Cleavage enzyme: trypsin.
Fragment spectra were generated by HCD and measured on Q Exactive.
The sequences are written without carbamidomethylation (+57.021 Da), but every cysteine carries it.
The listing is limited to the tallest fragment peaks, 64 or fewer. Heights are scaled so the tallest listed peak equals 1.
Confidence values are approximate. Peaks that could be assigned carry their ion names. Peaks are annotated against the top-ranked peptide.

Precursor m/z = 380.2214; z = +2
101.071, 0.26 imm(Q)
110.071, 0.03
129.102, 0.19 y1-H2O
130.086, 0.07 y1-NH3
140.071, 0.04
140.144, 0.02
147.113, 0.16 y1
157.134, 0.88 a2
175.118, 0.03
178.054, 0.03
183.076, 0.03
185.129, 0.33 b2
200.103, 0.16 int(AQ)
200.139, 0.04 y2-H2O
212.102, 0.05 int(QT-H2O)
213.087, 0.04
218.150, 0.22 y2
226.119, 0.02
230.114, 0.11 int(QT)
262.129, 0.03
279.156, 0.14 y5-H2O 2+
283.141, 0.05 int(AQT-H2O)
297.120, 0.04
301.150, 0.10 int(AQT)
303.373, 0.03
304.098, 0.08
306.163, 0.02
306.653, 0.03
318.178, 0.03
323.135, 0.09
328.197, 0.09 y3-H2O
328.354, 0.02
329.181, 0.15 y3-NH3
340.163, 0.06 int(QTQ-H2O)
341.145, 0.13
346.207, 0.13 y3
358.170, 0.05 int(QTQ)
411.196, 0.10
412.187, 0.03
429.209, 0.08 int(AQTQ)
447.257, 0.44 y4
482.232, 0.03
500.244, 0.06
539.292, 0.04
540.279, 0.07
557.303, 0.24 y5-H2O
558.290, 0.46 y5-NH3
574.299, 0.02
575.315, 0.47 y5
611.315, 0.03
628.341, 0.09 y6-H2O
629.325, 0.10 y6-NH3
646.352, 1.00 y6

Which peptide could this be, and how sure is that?
LAQTQAK (confidence 0.99)

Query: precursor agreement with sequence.
The m/z calculates to 380.2216, so the error is -0.5 ppm.

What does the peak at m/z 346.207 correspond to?
m/z 346.207 is due to y3, that is, the last 3 residues (QAK), charge 1+.

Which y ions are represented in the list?
y1, y2, y3, y4, y5 and y6.